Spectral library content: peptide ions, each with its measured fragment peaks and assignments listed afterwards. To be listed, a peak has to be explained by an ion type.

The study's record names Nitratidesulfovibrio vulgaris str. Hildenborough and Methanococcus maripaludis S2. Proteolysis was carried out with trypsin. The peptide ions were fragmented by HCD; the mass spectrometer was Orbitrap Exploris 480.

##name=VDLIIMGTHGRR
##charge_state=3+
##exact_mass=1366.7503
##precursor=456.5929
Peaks
[110.0719,4%] imm H
[112.0871,2%] imm R-NH3
[175.1196,15%] y1
[187.1084,17%] a2
[199.1812,15%] internal LI-CO
[201.1238,6%] internal DL-CO
[215.1033,23%] b2
[227.1758,9%] internal LI
[229.1195,6%] internal DL
[263.1553,2%] y4²⁺
[328.1876,12%] b3
[340.2598,2%] internal LII
[388.2433,2%] y3
[399.1972,5%] y7-NH3²⁺
[407.7098,30%] y7²⁺
[464.2523,100%] y8²⁺
[508.2720,2%] y4-NH3
[511.7906,3%] y9-H2O²⁺
[512.2822,5%] y9-NH3²⁺
[520.7944,69%] y9²⁺
[568.3326,4%] y10-H2O²⁺
[568.8239,4%] y10-NH3²⁺
[577.3369,93%] y10²⁺
[625.8474,6%] y11-H2O²⁺
[634.8505,100%] y11²⁺
[666.3466,7%] y6-NH3
[683.3711,7%] y6
[742.4186,2%] b7
[797.3871,10%] y7-NH3
[814.4136,5%] y7
[910.4734,5%] y8-NH3
[927.5029,3%] y8
//
How sure: secure, 99%

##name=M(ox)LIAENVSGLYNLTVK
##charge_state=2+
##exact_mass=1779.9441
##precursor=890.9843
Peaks
[104.0534,5%] imm M
[129.1023,25%] y1-H2O
[130.0869,5%] y1-NH3
[136.0757,15%] imm Y
[147.1130,10%] y1
[173.1290,6%] internal TV-CO
[197.1290,7%] b2-CH4SO
[201.1233,6%] internal TV
[228.1360,5%] internal NL
[233.1324,62%] a2
[261.1273,65%] b2
[310.2143,17%] b3-CH4SO
[346.2163,10%] a3
[347.2295,17%] y3
[374.2116,100%] b3
[381.2512,6%] b4-CH4SO
[445.2497,12%] b4
[460.3140,8%] y4
[574.3592,10%] y5
[671.3156,6%] b6-NH3
[688.3412,6%] b6
[737.4229,16%] y6
[787.4077,10%] b7
[850.5007,6%] y7
[907.5322,22%] y8
[977.5294,5%] y9-NH3
[994.5598,62%] y9
[1093.6299,19%] y10
[1207.6720,31%] y11
[1319.6921,5%] y12-NH3
[1336.7104,21%] y12
[1337.7200,22%] y12 iso1
[1390.7214,7%] y13-NH3
[1407.7535,49%] y13
[1520.8417,12%] y14
[1521.8323,12%] y14 iso1
//
How sure: secure, 99%

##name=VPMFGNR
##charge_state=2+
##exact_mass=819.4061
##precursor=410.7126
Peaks
[104.0533,6%] imm M
[112.0874,1%] imm R-NH3
[120.0812,6%] imm F
[158.0930,2%] y1-NH3
[169.1343,13%] a2
[175.1196,12%] y1
[197.1292,10%] b2
[201.1063,31%] internal PM-CO
[229.1013,18%] internal PM
[328.1705,2%] b3
[329.1581,2%] y3-NH3
[346.1845,17%] y3
[352.6651,2%] y6-NH3²⁺
[361.1776,96%] y6²⁺
[376.1716,3%] internal PMF
[475.2411,2%] b4
[476.2247,3%] y4-NH3
[493.2537,95%] y4
[607.2673,3%] y5-NH3
[624.2949,100%] y5
[704.3266,3%] y6-NH3
[721.3480,47%] y6
//
How sure: secure, 99%